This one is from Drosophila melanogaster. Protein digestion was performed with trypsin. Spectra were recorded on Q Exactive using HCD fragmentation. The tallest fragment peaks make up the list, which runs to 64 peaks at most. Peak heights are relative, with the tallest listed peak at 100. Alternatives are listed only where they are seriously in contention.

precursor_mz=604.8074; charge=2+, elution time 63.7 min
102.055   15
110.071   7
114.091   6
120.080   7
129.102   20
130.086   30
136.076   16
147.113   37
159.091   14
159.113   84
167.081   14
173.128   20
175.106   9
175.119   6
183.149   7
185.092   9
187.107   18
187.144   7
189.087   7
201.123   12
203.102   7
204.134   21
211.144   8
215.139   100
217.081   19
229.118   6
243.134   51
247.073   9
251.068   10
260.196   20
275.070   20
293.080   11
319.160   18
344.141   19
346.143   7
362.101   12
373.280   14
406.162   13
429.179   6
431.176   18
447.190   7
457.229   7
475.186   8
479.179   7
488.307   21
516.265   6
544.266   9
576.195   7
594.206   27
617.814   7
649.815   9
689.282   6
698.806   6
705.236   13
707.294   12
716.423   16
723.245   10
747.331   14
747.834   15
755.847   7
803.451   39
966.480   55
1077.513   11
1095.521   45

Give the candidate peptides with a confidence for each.
IEM(diox)SLDDIIK
Est. probability: 90%

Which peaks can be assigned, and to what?
102.06 (imm. E) | 129.10 (y1-18) | 130.09 (y1-17) | 147.11 (y1) | 173.13 (int. SL-28) | 201.12 (int. SL) | 215.14 (a2) | 229.12 (int. LD) | 243.13 (b2) | 251.07 (int. M(diox)S) | 260.20 (y2) | 275.07 (int. EM(diox)-18) | 293.08 (int. EM(diox)) | 373.28 (y3) | 406.16 (b3) | 431.18 (int. SLDD) | 457.23 (int. LDDI) | 475.19 (b4-18) | 479.18 (int. M(diox)SLD) | 488.31 (y4) | 716.42 (y6) | 803.45 (y7) | 966.48 (y8) | 1077.51 (y9-18) | 1095.52 (y9)

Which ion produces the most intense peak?
The signal at m/z 215.139 corresponds to a2, namely the first 2 residues (IE), charge 1+, minus CO.